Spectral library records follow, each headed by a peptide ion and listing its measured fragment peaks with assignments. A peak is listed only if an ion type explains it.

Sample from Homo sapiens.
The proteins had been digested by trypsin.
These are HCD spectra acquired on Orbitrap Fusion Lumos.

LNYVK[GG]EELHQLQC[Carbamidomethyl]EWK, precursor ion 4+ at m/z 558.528
(159.091,31)(Imm-W)  (211.108,20)(b2-NH3+)  (228.134,100)(b2+)  (242.149,24)(int. QL)  (250.119,64)(int. NY-CO)  (278.111,24)(int. NY)  (333.192,75)(y2+)  (391.200,26)(b3+)  (614.308,33)(y13+++)  (621.307,22)(y9++)
(621.809,31)(y9++ isotope)  (622.265,41)(y4+)  (677.325,25)(y10-NH3++)  (741.342,31)(y11-H2O++)  (750.344,70)(y11++)  (862.412,27)(y12-H2O++)  (863.411,37)(y6+)  (871.411,54)(y12++)  (920.952,27)(y13++)  (921.454,39)(y13++ isotope)
(991.459,34)(y7+)
Estimated probability: 99%

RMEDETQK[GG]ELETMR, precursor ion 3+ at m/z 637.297
(175.119,16)(y1+)  (407.206,32)(y3+)  (532.215,31)(b4+)  (536.251,48)(y4+)  (566.278,12)(y8-NH3++)  (649.334,89)(y5+)  (661.263,46)(b5+)  (760.368,18)(y6-H2O+)  (762.304,30)(b6+)  (778.377,100)(y6+)
(890.368,67)(b7+)  (1020.513,30)(y7+)
Estimated probability: 99%